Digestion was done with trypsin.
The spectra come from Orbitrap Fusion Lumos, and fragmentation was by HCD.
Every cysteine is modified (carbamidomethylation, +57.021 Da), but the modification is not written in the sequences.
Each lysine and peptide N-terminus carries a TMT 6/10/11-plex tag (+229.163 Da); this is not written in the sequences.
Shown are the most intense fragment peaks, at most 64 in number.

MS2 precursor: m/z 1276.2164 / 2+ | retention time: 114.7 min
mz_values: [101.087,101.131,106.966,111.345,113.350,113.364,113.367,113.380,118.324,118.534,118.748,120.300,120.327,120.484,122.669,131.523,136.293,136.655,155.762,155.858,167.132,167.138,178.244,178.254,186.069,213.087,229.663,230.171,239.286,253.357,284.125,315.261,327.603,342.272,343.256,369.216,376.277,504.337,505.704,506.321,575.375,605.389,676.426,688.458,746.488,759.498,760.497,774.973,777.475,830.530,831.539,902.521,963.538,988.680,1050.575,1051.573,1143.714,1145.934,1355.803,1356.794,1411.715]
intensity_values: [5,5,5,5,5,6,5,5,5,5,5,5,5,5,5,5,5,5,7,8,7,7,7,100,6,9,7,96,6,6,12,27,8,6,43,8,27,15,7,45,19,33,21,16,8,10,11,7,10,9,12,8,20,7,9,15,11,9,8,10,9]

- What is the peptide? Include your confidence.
  IYVATGESFPDALGAAALAQK
Probability: 0.99
Other candidates: -

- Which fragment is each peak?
  376.277: y(1)
504.337: y(2)
575.375: y(3)
688.458: y(4)
759.498: y(5)
830.530: y(6)
343.256: b(1)
506.321: b(2)
605.389: b(3)
676.426: b(4)
777.475: b(5)
963.538: b(7)
1050.575: b(8)
315.261: a(1)
284.125: int(PDA)
230.171: cleaved tag

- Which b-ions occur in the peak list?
  b1, b2, b3, b4, b5, b7 and b8.

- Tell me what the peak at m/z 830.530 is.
  Ion: y(6). m/z: 830.530. Corresponds to the last 6 residues (AALAQK), charge 1+.

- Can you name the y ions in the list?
  y1, y2, y3, y4, y5 and y6.